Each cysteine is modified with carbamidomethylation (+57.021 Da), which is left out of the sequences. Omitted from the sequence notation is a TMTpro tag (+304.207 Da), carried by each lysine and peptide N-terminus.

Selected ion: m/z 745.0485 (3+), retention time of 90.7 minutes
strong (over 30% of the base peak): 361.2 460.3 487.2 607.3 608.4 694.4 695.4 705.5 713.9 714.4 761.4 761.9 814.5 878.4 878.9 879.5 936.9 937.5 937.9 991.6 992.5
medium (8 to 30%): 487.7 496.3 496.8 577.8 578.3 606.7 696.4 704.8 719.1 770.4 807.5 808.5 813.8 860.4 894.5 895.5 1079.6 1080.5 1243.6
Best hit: DDLETIYGQSLSFVGER
Conf.: confident, 99%
Mods: only the fixed ones; Error: +0.1 ppm; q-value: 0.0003
Annotation:
361.2 → y3
460.3 → y4
496.3 → b6(2+)
577.8 → b7(2+)
606.7 → b8(2+)
607.3 → y5
694.4 → y6
695.4 → y6+i
704.8 → b10-18(2+)
713.9 → b10(2+)
770.4 → b11(2+)
807.5 → y7
808.5 → y7+i
813.8 → b12(2+)
860.4 → b5-18
878.4 → b5 or b13-18(2+)
894.5 → y8
895.5 → y8+i
937.5 → b14(2+)
991.6 → b6
992.5 → b6+i
1079.6 → y10

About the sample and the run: In terms of species, the sample is from Streptomyces formicae. The sample: material: whole-cell biomass; medium: SFM agar; time: 5 days growth. Protein cleavage by trypsin. Precursors were fragmented using CID; instrument: Orbitrap Eclipse. Fragment masses are of low resolution, good to about 0.5 m/z.